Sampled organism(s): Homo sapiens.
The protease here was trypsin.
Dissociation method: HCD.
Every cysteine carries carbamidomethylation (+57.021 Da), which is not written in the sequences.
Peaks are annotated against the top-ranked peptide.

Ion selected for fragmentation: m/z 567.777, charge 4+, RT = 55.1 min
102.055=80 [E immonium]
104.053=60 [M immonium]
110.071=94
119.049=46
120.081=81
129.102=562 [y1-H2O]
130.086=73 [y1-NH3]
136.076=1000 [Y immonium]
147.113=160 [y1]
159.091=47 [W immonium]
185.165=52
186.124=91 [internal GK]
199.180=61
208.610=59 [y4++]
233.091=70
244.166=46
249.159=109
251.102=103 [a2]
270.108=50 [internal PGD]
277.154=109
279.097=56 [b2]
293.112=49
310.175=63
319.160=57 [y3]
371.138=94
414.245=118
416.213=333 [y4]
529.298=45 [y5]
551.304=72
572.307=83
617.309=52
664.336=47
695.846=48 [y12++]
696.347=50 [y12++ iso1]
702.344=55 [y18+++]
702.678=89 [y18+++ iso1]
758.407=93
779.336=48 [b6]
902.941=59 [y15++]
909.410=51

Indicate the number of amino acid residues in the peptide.
The peptide has 19 residues.

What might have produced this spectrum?
YDGKWEVEEMKESKLPGDK 99%

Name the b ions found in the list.
b2 and b6.

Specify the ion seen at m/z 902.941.
What appears at m/z 902.941 is y15++, namely the last 15 residues (WEVEEMKESKLPGDK), charge 2+.

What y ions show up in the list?
y1, y3, y4, y5, y12, y15 and y18.